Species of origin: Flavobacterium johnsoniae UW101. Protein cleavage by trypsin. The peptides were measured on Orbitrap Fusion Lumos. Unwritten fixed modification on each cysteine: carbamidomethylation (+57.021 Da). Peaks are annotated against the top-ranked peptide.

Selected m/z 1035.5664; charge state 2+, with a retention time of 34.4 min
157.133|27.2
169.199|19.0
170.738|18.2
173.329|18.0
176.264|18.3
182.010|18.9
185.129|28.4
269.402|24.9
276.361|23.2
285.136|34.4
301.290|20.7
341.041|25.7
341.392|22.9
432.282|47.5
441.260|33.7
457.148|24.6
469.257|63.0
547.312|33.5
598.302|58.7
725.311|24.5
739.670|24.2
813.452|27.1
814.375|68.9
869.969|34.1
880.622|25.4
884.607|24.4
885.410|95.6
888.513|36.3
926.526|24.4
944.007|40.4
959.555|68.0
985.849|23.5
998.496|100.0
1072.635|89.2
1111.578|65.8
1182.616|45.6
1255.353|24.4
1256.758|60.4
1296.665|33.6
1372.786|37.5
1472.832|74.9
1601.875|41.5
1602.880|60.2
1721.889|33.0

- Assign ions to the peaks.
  [(432.282, "y4"), (547.312, "y5"), (888.513, "y8"), (959.555, "y9"), (1072.635, "y10"), (1256.758, "y12"), (1472.832, "y14"), (1601.875, "y15"), (869.969, "y16²⁺"), (185.129, "b2"), (469.257, "b4"), (598.302, "b5"), (814.375, "b7"), (885.410, "b8"), (998.496, "b9"), (1111.578, "b10"), (1182.616, "b11"), (1296.665, "b12"), (1721.889, "b16-H2O"), (157.133, "a2"), (441.260, "a4"), (285.136, "internal-FH"), (1602.880, "y15+i")]

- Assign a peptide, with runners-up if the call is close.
  AIFHETDALIANKVDTALK (99%)

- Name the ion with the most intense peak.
  The peak at m/z 998.496 belongs to b9, i.e. the first 9 residues (AIFHETDAL), charge 1+.

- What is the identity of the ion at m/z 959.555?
  What appears at m/z 959.555 is y9, namely the last 9 residues (ANKVDTALK), charge 1+.